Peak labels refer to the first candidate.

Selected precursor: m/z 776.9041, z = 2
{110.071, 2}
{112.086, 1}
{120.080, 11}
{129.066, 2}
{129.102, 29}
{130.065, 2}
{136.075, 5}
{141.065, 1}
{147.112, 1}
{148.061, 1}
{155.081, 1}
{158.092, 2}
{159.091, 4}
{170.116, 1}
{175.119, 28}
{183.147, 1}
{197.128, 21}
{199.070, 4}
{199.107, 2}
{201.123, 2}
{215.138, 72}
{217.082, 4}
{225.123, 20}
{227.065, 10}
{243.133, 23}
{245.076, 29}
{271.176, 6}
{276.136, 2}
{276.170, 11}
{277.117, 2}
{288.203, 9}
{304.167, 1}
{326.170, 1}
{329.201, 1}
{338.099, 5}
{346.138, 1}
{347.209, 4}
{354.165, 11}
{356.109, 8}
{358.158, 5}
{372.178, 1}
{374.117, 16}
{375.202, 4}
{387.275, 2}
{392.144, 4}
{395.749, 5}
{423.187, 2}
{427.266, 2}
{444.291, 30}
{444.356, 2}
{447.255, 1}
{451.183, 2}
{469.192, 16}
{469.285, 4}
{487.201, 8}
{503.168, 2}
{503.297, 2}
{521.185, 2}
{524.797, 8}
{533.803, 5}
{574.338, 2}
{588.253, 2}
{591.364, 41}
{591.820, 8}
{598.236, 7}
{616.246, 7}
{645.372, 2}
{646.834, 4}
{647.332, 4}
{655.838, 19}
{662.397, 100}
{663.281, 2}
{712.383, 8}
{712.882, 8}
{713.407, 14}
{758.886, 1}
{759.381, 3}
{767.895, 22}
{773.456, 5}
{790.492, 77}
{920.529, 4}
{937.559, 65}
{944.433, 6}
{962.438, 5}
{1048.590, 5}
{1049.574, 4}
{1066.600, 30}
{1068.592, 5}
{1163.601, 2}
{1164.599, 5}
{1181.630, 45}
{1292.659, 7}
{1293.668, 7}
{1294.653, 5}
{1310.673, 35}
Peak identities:
  175.119 y1+
  288.203 y2+
  387.275 y3+
  444.291 y4+
  591.364 y5+
  662.397 y6+
  790.492 y7+
  395.749 y7++
  937.559 y8+
  469.285 y8++
  1066.600 y9+
  533.803 y9++
  1181.630 y10+
  1310.673 y11+
  655.838 y11++
  712.383 y12++
  243.133 b2+
  372.178 b3+
  487.201 b4+
  616.246 b5+
  962.438 b8+
  158.092 y1-NH3+
  271.176 y2-NH3+
  427.266 y4-NH3+
  574.338 y5-NH3+
  645.372 y6-NH3+
  773.456 y7-NH3+
  920.529 y8-NH3+
  1048.590 y9-H2O+
  1049.574 y9-NH3+
  524.797 y9-H2O++
  1164.599 y10-NH3+
  1292.659 y11-H2O+
  646.834 y11-H2O++
  647.332 y11-NH3++
  225.123 b2-H2O+
  354.165 b3-H2O+
  469.192 b4-H2O+
  598.236 b5-H2O+
  944.433 b8-H2O+
  215.138 a2+
  588.253 a5+
  767.895 precursor-H2O++
  217.082 int ED-CO
  227.065 int ED-H2O
  245.076 int ED
  276.170 int FK
  277.117 int EF
  304.167 int FGV
  347.209 int FKA
  356.109 int EDE-H2O
  358.158 int LED
  374.117 int EDE
  375.202 int AFGV
  392.144 int DEF
  521.185 int EDEF
  112.086 imm R-NH3
  120.080 imm F
  712.882 y12++ iso1
  1293.668 y11-H2O+ iso1
Putative peptide: ELEDEFKAFGVLR [very high]
Intensity explained: 86%; Bond coverage: 12 of 12

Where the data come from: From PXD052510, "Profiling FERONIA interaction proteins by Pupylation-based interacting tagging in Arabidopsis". organism=Arabidopsis thaliana. The study profiles proteins interacting with the receptor kinase FERONIA in Arabidopsis using pupylation-based proximity tagging (PUP-IT) with FLAG-PupE enrichment. Protoplasts transiently expressing FER-PafA (or PafA alone) and seedlings or flowers of an estradiol-inducible PUP-IT FER transgenic line (estradiol versus DMSO) were analysed in triplicate. Conditions of this sample: strain: Col-0; extract: anti-FLAG immunoprecipitation of pupylated proteins. The sample was digested using trypsin. Tandem mass spectra were obtained on Orbitrap Fusion Lumos by means of HCD fragmentation.